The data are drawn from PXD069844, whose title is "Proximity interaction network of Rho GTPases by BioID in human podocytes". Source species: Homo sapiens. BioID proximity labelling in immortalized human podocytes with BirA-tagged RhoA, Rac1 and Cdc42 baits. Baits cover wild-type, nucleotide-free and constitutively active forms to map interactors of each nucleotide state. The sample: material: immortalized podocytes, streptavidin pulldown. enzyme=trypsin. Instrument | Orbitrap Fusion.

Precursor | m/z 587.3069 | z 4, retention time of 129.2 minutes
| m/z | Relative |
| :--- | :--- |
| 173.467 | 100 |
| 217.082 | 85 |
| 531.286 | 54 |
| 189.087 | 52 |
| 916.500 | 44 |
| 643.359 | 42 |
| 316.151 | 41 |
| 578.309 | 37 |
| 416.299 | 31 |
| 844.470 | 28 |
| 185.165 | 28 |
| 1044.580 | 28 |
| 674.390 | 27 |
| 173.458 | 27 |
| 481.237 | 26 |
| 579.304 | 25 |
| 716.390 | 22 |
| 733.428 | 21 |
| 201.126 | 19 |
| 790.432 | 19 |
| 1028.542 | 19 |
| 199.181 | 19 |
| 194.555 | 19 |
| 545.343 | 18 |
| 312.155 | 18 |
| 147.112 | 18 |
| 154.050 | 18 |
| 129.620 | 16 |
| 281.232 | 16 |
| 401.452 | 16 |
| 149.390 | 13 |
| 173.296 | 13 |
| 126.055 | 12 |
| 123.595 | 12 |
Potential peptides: {"SEVLSESSELLQQELEELRK": "90%"}
Modified residues: none
Elemental formula: C99H168N26O39
Monoisotopic mass: 2345.1962 Da
Precursor error: +1.0 ppm
Share of listed intensity explained: 43%
Cleavages seen: 9 of 19
From protein: Thyroid receptor-interacting protein 11 (TRIP11, Q15643)
Protein positions: 1335-1354
Organism: Homo sapiens
Stretches of unproven order: S1-E2, L4-L10, L11-Q12, E14-L15, L18-R19
Matched peaks:
m/z 147.112: y1
m/z 189.087: a2
m/z 217.082: b2
m/z 316.151: b3
m/z 416.299: y3
m/z 545.343: y4
m/z 578.309: y9-17^2
m/z 643.359: y10^2
m/z 674.390: y5
m/z 916.500: y7
m/z 1044.580: y8